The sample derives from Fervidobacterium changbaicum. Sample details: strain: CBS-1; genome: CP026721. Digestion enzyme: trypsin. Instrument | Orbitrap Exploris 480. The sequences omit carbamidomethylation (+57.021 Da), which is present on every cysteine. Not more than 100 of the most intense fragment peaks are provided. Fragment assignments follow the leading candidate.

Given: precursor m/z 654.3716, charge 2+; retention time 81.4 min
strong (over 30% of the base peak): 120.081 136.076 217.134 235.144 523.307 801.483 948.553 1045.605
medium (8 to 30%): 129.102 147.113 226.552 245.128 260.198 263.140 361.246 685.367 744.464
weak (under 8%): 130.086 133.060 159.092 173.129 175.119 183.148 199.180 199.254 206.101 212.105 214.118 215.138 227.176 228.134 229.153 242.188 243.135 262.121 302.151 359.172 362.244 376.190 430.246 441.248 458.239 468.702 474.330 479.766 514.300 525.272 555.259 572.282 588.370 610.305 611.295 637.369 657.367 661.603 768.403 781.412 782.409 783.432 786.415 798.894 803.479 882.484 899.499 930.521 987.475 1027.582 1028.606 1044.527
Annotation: 147.113 [y1 +K], 260.198 [y2 +L], 361.246 [y3 +T], 474.330 [y4 +L], 588.370 [y5 +N], 744.464 [y7 +GV], 801.483 [y8 +G], 948.553 [y9 +F], 1045.605 [y10 +P], 523.307 [y10²⁺], 263.140 [b2 +YV], 129.102 [y1-H2O], 130.086 [y1-NH3], 242.188 [y2-H2O], 514.300 [y10-H2O²⁺], 245.128 [b2-H2O], 235.144 [a2], 214.118 [int. VN], 215.138 [int. LT], 228.134 [int. NL], 262.121 [int. FGG], 302.151 [int. PFG], 359.172 [int. PFGG], 458.239 [int. PFGGV], 572.282 [int. PFGGVN], 120.081 [immonium F], 136.076 [immonium Y]
Sequence: YVPFGGVNLTLK
Match confidence: high
PTMs: none; Formula: C63H98N14O16; Calculated monoisotopic mass: 1306.7285 Da; Bond coverage: 9 of 11; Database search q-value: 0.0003; Source protein: Uncharacterized protein (CBS1_07155, A0AAE5XCQ6); Residues: 78-89; Residues the ladder does not order: Y1-V2, G6-V7